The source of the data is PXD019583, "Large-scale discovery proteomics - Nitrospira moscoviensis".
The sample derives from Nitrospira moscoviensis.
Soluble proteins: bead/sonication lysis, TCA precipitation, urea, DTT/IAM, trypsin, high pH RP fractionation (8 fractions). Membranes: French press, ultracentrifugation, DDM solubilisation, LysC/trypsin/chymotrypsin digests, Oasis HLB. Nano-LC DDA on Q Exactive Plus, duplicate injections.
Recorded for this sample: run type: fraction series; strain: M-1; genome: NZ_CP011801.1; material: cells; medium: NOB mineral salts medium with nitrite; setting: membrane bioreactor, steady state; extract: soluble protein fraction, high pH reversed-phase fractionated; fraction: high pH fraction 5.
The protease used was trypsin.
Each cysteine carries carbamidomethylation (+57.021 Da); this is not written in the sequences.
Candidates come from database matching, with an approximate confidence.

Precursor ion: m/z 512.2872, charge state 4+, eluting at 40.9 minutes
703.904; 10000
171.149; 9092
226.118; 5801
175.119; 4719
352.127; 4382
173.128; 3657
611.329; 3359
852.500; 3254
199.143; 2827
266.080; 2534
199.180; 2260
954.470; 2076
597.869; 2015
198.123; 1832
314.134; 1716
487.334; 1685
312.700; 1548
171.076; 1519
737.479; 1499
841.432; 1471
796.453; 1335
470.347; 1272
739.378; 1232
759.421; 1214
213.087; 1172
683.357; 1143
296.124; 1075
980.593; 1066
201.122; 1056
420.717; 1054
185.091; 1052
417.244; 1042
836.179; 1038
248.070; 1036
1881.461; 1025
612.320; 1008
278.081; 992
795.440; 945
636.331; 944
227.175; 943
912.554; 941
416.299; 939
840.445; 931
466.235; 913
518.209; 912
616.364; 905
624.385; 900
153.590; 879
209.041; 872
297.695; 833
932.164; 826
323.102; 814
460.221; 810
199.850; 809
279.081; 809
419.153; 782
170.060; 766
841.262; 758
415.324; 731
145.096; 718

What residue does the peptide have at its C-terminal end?
R (arginine).

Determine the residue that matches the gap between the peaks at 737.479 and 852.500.
Subtraction gives 115.021, which matches the residue mass of aspartate (D) (115.027).

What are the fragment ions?
y12++	703.904
a2+	171.149
y1+	175.119
y7+	852.500
b2+	199.143
y10++	597.869
internal TDP	314.134
y4+	487.334
y5++	312.700
y6+	737.479
y13-NH3++	759.421
internal TDP-H2O	296.124
y8+	980.593
y3+	416.299
y5+	624.385

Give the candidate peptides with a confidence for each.
1) VVTDPQPDTLKDIHALKR [0.99]

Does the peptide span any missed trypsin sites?
Uncut after K11 and K17; total 2.

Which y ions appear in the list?
y1, y3, y4, y5, y6, y7, y8, y10 and y12.

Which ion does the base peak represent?
The ion at m/z 703.904 is y12++, corresponding to the last 12 residues (PDTLKDIHALKR), charge 2+.